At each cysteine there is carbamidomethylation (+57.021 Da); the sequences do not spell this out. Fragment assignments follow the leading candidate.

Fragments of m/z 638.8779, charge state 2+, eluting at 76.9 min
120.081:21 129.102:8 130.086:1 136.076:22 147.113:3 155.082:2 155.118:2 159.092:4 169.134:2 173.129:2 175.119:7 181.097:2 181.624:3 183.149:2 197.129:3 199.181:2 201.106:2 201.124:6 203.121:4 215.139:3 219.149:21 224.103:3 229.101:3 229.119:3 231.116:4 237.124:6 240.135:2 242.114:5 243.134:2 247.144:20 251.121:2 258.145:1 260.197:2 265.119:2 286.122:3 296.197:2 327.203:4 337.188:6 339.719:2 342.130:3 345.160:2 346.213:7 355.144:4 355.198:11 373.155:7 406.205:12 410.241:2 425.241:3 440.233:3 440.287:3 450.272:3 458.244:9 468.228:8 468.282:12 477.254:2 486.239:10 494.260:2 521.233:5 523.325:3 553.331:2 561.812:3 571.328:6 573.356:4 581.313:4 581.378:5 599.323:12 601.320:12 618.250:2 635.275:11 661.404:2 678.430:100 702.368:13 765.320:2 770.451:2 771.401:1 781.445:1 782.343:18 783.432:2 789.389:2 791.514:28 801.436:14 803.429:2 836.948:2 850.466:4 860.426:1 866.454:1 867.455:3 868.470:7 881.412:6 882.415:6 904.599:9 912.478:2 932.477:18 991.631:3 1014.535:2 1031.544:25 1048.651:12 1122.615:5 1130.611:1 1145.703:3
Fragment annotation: 175.12 [y1], 581.38 [y5], 678.43 [y6], 339.72 [y6^2], 791.51 [y7], 904.60 [y8], 991.63 [y9], 1048.65 [y10], 1145.70 [y11], 573.36 [y11^2], 229.10 [b2], 286.12 [b3], 373.16 [b4], 486.24 [b5], 599.32 [b6], 661.40 [y6-NH3], 355.14 [b4-H2O], 468.23 [b5-H2O], 581.31 [b6-H2O], 201.11 [a2], 345.16 [a4], 458.24 [a5], 571.33 [a6], 224.10 [internal PGS-H2O], 240.14 [internal GSI-H2O], 242.11 [internal PGS], 258.15 [internal GSI], 355.20 [internal PGSI], 468.28 [internal PGSII]
Candidate: MPGSIIPPPLVR [near certain, 99%]
Mods: none | Theoretical neutral mass: 1275.7373 Da | Matched intensity: 42% | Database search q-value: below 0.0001 | Order taken from the database: P8-V11
Probable co-eluting peptide: DLKPVLDSYVFNDGSSR, 3+, precursor 637.99. Ions: 229.12 [b2], 406.21 [y4], 521.23 [y5], 553.33 [b5], 635.28 [y6], 781.45 [b7], 782.34 [y7], 881.41 [y8], 1031.54 [b9], 1130.61 [b10]

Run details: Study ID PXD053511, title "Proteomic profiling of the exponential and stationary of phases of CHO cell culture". Source species: Cricetulus griseus. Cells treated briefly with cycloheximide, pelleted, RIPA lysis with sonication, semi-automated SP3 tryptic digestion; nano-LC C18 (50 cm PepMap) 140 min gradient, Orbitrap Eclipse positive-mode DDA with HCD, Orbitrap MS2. Experimental condition: strain: CHO-K1GS (non-antibody producing); material: cell pellet; medium: CD FortiCHO with 4 mM L-glutamine; treatment: cycloheximide before harvest; dose: 100 µg/ml for 5 min; time: 96 h (exponential phase). Protease for the digest: trypsin. MS/MS on Orbitrap Eclipse, fragmentation by HCD.